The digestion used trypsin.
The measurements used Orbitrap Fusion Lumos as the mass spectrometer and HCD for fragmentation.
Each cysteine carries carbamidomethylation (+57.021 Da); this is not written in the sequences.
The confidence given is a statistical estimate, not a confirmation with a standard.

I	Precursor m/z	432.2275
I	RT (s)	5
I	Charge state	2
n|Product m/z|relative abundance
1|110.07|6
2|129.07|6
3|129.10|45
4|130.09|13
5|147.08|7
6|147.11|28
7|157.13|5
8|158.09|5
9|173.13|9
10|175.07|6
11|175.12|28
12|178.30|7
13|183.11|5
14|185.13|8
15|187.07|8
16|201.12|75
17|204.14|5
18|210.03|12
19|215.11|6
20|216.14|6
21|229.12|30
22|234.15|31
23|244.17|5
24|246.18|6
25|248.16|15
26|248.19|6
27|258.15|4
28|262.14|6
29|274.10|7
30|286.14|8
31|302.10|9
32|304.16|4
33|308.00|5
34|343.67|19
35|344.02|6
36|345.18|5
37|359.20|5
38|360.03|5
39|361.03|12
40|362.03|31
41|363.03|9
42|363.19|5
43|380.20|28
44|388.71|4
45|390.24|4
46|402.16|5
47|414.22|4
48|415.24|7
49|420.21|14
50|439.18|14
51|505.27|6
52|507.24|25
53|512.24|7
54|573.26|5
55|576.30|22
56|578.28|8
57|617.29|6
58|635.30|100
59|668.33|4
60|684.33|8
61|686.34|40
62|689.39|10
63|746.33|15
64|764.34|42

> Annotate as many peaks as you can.
147.11 → y1
262.14 → y2
390.24 → y3
505.27 → y4
576.30 → y5
689.39 → y6
388.71 → y7^2
175.07 → b2
359.20 → b4
129.10 → y1-H2O
130.09 → y1-NH3
380.20 → y7-NH3^2
147.08 → a2

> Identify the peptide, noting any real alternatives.
SSLADKDK, 99%
Probably mixed in: VEGASGESK, 2+, precursor 432.21. Ions: b2 229.12, y2 234.15, b3 286.14, y3 363.19, y4 420.21, y5 507.24, y6 578.28, y7 635.30, y8 764.34